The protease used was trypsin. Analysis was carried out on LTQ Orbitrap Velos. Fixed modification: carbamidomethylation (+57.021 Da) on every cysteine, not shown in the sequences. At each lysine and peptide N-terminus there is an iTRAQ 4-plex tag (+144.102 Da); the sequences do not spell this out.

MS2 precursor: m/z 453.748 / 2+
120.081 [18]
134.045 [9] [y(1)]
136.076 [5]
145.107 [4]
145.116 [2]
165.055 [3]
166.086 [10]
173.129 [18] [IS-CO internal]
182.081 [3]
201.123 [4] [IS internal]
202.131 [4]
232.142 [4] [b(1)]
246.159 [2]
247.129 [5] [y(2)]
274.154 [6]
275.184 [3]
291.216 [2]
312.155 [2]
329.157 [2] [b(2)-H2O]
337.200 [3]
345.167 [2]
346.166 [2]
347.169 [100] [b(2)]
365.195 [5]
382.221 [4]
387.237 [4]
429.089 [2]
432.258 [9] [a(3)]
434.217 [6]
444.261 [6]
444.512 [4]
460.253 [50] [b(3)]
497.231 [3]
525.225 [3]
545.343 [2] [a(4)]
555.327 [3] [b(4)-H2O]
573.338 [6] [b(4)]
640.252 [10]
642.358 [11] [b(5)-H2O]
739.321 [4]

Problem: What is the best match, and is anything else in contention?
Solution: {"SDIISLD": 0.99}

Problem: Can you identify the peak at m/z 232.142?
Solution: Identity of m/z 232.142: b(1) - the first residue (S), charge 1+.